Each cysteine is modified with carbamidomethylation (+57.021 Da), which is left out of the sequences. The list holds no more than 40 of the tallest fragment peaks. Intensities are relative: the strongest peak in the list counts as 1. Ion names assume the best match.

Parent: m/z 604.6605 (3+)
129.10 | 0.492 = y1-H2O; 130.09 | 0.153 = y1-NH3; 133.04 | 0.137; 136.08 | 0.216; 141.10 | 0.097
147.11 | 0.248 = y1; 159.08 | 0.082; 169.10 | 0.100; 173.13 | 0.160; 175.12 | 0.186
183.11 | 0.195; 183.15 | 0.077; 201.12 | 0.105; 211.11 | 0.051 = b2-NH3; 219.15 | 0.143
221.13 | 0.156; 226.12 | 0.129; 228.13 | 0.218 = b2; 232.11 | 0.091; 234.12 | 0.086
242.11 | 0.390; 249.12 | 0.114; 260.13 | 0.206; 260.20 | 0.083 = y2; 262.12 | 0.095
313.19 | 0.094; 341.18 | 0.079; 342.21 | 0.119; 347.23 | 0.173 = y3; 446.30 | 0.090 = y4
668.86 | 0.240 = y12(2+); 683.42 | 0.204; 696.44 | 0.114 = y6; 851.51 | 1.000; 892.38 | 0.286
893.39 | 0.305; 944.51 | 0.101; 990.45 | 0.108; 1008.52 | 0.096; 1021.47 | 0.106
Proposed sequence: INFTPQDKGN[+0.9840]HIVSIK
Assignment confidence: 0.65
Alternatives: INFTPQ[+0.9840]DKGNHIVSIK [0.20]; other [0.15]
Same sequence; the site is what is uncertain.
Protein match: Filamin-A (DPMN_032751, A0A9D4RKE0)

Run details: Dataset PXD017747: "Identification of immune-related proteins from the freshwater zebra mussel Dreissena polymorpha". Sample origin: Dreissena polymorpha. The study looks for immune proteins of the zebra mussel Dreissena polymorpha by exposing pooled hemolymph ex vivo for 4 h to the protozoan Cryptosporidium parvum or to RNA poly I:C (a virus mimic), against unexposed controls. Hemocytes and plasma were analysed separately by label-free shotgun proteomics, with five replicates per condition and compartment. Proteolytic enzyme: trypsin. Acquisition instrument: Q Exactive HF.